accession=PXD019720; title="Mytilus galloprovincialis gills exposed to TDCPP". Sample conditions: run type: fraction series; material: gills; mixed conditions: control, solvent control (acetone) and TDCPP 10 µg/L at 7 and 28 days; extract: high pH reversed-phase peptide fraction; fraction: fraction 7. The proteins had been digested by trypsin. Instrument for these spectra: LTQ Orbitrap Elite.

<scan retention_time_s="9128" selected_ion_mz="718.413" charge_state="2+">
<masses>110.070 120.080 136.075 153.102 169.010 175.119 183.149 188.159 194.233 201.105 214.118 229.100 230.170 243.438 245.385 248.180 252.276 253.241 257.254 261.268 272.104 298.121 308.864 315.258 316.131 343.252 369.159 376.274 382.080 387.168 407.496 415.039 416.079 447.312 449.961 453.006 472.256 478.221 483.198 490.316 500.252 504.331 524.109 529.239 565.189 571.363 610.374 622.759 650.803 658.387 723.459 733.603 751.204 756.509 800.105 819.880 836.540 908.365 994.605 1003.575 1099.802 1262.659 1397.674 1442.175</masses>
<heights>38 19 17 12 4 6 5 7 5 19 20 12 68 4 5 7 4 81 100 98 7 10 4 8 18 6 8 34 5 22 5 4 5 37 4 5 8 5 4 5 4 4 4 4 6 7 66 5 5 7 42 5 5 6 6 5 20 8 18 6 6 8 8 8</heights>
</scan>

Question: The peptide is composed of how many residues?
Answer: Peptide length = 11 residues.

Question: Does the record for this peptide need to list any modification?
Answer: Yes, it has a TMT 6/10/11-plex tag on K11.

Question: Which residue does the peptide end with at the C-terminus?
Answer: Lysine, written K.

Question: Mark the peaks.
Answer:
imm Y: 136.075
b2: 214.118
intact tag: 230.170
internal PMS-H2O: 298.121
internal PMS: 316.131
y1: 376.274
internal PMSA: 387.168
y2: 447.312
internal PMSAL: 500.252
b5: 529.239
y3: 610.374
y4: 723.459
y5: 836.540
y7: 994.605

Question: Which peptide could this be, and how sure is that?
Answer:
- VNPMSALLYAK(+229.16) (99%)

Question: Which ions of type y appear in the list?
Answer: y1, y2, y3, y4, y5 and y7.